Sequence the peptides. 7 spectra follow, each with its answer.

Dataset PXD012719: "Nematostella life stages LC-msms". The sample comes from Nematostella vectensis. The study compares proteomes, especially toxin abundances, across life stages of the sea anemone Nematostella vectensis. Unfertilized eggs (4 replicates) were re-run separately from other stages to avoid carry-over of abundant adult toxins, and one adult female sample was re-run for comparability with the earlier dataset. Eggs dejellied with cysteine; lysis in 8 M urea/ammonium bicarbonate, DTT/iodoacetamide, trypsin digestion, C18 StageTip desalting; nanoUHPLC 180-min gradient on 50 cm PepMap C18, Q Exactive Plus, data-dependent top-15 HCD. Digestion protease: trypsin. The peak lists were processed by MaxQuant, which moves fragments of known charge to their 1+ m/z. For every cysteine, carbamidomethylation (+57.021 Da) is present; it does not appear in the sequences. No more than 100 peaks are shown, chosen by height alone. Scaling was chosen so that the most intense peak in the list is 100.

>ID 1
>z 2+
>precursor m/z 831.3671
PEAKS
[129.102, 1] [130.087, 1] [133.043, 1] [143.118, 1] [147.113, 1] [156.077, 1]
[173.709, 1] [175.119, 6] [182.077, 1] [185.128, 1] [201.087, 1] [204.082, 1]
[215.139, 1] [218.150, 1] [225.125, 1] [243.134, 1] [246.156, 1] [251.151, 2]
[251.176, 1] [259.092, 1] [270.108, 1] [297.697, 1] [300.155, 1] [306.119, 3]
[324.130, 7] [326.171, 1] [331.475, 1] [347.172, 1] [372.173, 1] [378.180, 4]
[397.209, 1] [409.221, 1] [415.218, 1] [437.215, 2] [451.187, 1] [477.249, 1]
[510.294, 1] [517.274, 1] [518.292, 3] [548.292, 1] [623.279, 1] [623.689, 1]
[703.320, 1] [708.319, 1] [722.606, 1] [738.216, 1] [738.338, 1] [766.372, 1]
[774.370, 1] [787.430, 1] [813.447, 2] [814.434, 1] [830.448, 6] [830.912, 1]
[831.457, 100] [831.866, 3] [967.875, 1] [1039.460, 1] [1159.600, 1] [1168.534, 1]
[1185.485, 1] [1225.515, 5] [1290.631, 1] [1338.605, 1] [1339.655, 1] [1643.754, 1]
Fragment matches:
b3+: 324.13
y11+: 1225.52
y3+: 378.18
b3-H2O+: 306.12
b4+: 437.22
internal HL: 251.15
y13++: 738.34
y12+: 1338.61
y1+: 147.11
y1-H2O+: 129.10
y4+: 477.25
a4+: 409.22
y2+: 218.15
internal LGE: 300.16
y9+: 1039.46
Imm-C(cam): 133.04
b6+: 623.28
y6+: 708.32
y1-NH3+: 130.09
b11+: 1185.49
y5+: 548.29
Likeliest peptide: ADHLGETTECAVCAK (confidence 99%)
Precursor error: +0.7 ppm
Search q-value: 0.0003

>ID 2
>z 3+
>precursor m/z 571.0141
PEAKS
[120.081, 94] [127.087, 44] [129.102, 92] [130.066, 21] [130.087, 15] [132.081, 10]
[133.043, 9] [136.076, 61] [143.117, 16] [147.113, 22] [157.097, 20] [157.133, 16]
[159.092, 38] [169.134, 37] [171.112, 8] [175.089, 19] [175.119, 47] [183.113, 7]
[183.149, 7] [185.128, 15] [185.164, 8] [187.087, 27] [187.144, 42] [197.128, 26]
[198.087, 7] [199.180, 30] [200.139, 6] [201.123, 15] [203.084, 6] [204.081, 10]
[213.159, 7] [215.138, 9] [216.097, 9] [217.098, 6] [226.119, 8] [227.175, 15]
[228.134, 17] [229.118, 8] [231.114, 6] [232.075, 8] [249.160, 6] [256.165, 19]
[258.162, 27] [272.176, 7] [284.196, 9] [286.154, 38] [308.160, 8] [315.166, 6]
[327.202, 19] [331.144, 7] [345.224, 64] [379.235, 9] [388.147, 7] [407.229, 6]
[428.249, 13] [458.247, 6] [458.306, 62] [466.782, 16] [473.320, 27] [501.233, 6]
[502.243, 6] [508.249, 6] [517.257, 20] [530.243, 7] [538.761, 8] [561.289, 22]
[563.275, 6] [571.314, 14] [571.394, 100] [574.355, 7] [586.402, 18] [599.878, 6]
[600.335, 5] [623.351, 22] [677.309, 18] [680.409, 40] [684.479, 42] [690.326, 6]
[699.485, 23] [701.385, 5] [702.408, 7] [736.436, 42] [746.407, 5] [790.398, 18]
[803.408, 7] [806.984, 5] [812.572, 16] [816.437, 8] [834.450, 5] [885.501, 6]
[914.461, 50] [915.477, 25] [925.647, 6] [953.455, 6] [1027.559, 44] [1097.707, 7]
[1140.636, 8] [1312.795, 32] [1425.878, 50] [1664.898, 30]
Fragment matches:
y3+: 345.22
y4+: 458.31
b8+: 914.46
y1+: 175.12
b9+: 1027.56
y6+: 684.48
Imm-W: 159.09
b10+: 1140.64
Likeliest peptide: KVWINTGDIILLGLR (confidence 90%)
Precursor error: +0.7 ppm
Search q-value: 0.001

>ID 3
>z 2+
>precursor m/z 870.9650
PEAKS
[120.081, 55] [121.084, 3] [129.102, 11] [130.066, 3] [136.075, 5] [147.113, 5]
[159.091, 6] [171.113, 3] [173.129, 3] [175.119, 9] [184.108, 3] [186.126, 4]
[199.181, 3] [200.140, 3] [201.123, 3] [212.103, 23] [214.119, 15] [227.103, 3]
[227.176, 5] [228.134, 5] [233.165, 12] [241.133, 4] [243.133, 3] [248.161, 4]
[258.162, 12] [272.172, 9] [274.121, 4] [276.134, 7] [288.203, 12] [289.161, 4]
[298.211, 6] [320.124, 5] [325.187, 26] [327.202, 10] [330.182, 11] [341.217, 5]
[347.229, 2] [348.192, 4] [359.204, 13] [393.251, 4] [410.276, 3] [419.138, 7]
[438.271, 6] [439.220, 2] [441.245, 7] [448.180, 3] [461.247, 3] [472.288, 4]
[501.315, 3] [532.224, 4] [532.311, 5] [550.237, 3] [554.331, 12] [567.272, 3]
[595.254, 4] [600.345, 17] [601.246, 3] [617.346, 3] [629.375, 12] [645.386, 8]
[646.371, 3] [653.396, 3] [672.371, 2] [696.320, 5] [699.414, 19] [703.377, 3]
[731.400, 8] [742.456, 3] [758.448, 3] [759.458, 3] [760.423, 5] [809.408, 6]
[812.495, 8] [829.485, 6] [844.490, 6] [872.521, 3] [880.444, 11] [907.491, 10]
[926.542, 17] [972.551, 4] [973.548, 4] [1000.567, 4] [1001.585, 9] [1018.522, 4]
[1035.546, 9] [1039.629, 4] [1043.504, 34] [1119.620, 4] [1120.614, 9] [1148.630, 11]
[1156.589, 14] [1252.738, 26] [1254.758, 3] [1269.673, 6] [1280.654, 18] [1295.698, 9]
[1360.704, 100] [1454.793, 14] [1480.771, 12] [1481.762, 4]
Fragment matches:
Imm-F: 120.08
y8+: 1043.50
y9+: 1156.59
a2+: 233.17
y12+: 1480.77
y7+: 880.44
y1-H2O+: 129.10
y6+: 809.41
y10+: 1269.67
Imm-Y: 136.08
y5+: 696.32
y1+: 147.11
y12+ 13C: 1481.76
y4+: 567.27
Imm-F 13C: 121.08
y3+: 439.22
Likeliest peptide: FIPNLIYAIEQYEK (confidence 99%)
Precursor error: +1.2 ppm
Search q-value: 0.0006

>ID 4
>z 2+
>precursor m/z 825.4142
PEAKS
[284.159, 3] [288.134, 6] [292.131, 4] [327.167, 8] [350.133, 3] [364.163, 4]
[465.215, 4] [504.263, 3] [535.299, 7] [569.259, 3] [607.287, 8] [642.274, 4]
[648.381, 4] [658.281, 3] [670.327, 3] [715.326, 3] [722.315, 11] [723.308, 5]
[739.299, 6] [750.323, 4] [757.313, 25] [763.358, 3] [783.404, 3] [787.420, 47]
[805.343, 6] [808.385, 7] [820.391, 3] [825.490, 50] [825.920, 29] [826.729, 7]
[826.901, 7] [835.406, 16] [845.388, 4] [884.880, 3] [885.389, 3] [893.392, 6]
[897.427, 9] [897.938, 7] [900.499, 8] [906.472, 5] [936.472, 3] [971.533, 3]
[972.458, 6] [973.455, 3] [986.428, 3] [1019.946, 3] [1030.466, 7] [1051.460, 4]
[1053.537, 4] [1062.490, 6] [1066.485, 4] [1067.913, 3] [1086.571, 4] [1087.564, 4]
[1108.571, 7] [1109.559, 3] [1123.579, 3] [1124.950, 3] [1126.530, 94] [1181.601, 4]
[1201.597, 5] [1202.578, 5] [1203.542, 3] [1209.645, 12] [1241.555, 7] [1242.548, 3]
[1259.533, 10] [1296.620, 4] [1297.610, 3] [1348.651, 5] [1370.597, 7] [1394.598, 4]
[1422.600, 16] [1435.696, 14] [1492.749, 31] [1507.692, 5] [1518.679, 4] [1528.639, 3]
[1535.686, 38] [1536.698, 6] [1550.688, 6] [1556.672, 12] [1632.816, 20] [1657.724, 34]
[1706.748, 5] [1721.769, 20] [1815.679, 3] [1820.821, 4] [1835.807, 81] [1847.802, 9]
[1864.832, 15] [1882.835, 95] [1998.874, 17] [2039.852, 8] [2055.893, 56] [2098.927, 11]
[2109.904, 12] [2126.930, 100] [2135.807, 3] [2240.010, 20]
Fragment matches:
y7+: 787.42
y13+: 1435.70
y8+: 900.50
y11+: 1201.60
y12+: 1348.65
b7+: 750.32
b8-H2O+: 845.39
y10+: 1086.57
b3-H2O+: 284.16
y4+: 504.26
y9+: 971.53
Likeliest peptide: ITSFDDALPSVDELK (confidence 90%)
Precursor error: -3.5 ppm
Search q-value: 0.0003

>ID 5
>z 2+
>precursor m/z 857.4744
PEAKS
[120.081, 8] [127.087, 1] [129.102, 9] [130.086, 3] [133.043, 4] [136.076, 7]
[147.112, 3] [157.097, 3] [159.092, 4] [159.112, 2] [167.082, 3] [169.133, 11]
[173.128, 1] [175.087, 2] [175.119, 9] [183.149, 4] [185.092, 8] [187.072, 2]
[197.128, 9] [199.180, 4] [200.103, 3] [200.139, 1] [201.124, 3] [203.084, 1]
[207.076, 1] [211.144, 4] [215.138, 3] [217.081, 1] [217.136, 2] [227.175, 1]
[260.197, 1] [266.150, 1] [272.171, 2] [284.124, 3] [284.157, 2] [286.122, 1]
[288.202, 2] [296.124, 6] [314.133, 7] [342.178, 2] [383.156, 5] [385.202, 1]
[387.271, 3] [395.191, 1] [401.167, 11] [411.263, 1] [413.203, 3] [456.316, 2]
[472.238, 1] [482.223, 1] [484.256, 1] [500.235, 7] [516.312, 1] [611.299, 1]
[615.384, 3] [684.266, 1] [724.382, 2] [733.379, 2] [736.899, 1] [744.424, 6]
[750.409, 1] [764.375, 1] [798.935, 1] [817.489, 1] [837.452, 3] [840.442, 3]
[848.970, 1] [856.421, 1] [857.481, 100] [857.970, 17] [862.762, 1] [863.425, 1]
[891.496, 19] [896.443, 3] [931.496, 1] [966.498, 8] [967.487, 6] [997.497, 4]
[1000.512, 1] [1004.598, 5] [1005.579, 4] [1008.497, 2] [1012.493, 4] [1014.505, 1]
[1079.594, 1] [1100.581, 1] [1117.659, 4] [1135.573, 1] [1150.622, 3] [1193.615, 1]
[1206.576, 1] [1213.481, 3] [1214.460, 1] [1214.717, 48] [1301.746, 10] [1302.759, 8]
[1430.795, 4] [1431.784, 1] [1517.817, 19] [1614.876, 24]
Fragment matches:
prec++: 857.48
y10+: 1214.72
y14+: 1614.88
y13+: 1517.82
y7+: 891.50
internal PSES: 401.17
a2+: 169.13
y11+: 1301.75
y1+: 175.12
b2+: 197.13
internal PS: 185.09
y11+ 13C: 1302.76
Imm-F: 120.08
b5+: 500.24
internal PSE: 314.13
y6+: 744.42
internal PSE-H2O: 296.12
internal PL-CO: 183.15
y12+: 1430.80
internal PL: 211.14
y9+: 1117.66
internal LL-CO: 199.18
internal PS-CO: 157.10
b4+: 413.20
y5+: 615.38
y3+: 387.27
internal PS-H2O: 167.08
b3+: 284.16
y2+: 288.20
a5+: 472.24
y13-H2O++: 750.41
y14-H2O++: 798.94
prec-NH3++: 848.97
b3-H2O+: 266.15
internal LL: 227.18
b4-H2O+: 395.19
b5-H2O+: 482.22
internal SPLL: 411.26
internal SE: 217.08
y4+: 516.31
Likeliest peptide: VPSESPLLFEVEVLR (confidence 99%)
Precursor error: -0.4 ppm
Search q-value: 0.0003

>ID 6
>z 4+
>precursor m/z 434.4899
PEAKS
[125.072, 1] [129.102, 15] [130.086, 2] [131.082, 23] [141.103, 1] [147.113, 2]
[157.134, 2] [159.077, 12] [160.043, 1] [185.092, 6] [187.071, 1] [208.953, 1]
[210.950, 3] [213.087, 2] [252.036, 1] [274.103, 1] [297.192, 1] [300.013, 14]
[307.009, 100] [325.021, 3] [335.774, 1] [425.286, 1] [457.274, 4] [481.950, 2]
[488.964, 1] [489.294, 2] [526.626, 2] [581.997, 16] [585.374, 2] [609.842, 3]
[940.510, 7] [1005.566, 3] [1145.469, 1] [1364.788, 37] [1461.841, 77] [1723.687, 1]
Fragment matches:
y14+: 1461.84
y13+: 1364.79
a2+: 131.08
y1-H2O+: 129.10
b2+: 159.08
y9+: 940.51
internal DP-CO: 185.09
y5+: 457.27
y1+: 147.11
y6+: 585.37
y1-NH3+: 130.09
internal DP: 213.09
internal PAK: 297.19
internal AD: 187.07
internal PAKK: 425.29
b3+: 274.10
Likeliest peptide: SADPPAKKPEEKPAAAK (confidence 90%)
Precursor error: -0.4 ppm
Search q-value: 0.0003

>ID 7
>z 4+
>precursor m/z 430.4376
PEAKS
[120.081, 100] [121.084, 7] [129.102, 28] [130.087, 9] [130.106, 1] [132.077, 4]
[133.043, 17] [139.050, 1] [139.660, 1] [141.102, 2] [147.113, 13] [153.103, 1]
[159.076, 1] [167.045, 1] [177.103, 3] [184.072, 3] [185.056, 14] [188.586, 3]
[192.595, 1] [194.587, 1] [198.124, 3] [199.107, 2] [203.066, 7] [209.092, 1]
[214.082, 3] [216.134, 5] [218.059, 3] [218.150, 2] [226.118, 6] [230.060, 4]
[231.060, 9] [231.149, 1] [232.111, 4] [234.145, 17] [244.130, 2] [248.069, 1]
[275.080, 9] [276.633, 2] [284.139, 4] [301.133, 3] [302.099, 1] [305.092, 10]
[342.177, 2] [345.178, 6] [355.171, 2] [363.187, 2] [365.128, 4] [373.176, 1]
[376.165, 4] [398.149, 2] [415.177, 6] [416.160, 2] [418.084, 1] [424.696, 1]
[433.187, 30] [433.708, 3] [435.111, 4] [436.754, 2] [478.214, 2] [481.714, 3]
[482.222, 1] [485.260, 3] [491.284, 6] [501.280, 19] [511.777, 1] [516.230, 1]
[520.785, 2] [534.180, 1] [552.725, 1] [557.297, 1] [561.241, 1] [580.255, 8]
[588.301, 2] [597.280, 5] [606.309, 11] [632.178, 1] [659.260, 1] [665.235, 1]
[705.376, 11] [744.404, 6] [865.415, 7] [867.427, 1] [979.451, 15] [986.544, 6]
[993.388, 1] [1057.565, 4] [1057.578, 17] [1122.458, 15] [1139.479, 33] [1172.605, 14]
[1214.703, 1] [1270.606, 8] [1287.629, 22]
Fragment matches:
Imm-F: 120.08
y9+: 1139.48
b4+: 433.19
y1-H2O+: 129.10
Imm-C(cam): 133.04
y2+: 234.15
y8+: 979.45
y9-NH3+: 1122.46
y1+: 147.11
y6+: 705.38
y5+: 606.31
internal SCG: 305.09
y1-NH3+: 130.09
internal CN: 275.08
b5+: 580.26
y7+: 865.42
Imm-F 13C: 121.08
b4-H2O+: 415.18
y3-H2O+: 345.18
y4+: 491.28
b2+: 216.13
internal CNC: 435.11
b3+: 376.17
internal CGF: 365.13
internal SC-H2O: 230.06
internal CG: 218.06
b2-H2O+: 198.12
b3++: 188.59
y8-NH3++: 481.71
b2-NH3+: 199.11
internal DK: 244.13
y3+: 363.19
y5-H2O+: 588.30
b4-NH3+: 416.16
y9-H2O++: 561.24
internal SC: 248.07
y1-H2O+ 13C: 130.11
y7-NH3++: 424.70
internal CNCV: 534.18
Likeliest peptide: KSCGFCNCVDKESK (confidence 99%)
Precursor error: -0.5 ppm
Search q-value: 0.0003